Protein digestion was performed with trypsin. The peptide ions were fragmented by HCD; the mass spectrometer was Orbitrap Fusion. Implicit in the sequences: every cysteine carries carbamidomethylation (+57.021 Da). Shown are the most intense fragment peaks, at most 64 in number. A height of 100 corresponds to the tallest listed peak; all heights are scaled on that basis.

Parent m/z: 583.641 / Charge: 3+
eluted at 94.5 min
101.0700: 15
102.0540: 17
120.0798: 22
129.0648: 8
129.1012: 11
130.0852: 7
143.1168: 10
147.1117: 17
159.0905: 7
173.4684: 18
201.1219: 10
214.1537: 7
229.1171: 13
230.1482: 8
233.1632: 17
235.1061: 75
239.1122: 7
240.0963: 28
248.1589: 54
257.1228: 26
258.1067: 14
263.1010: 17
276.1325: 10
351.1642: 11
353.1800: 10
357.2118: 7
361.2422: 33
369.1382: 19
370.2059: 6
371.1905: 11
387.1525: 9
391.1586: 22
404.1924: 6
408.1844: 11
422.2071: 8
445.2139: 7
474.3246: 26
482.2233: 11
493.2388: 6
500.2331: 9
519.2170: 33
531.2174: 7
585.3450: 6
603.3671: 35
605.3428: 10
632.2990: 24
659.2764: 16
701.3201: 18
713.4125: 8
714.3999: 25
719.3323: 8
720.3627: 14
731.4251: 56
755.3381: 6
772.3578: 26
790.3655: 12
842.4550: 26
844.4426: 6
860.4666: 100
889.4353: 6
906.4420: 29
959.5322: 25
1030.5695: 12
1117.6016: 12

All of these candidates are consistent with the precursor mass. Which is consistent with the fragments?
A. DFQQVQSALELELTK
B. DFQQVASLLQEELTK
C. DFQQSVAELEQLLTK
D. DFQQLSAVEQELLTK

D

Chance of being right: 99%
Annotated peaks: {"y1": 147.1117, "y2": 248.1589, "y3": 361.2422, "y4": 474.3246, "y5": 603.3671, "y6": 731.4251, "y7": 860.4666, "y8": 959.5322, "y9": 1030.5695, "y10": 1117.6016, "b2": 263.1010, "b3": 391.1586, "b4": 519.2170, "b5": 632.2990, "b6": 719.3323, "b7": 790.3655, "b8": 889.4353, "y1-H2O": 129.1012, "y1-NH3": 130.0852, "y2-H2O": 230.1482, "y6-H2O": 713.4125, "y6-NH3": 714.3999, "y6-H2O 2+": 357.2118, "y7-H2O": 842.4550, "b6-H2O": 701.3201, "b7-H2O": 772.3578, "a2": 235.1061, "int. LS": 201.1219, "int. VE": 229.1171, "int. EQ-H2O": 240.0963, "int. QQ": 257.1228, "int. EQ": 258.1067, "int. FQ": 276.1325, "int. QEL-H2O": 353.1800, "int. QQL": 370.2059, "int. QEL": 371.1905, "int. FQQ": 404.1924, "int. EQEL": 500.2331, "immonium Q": 101.0700, "immonium E": 102.0540, "immonium F": 120.0798}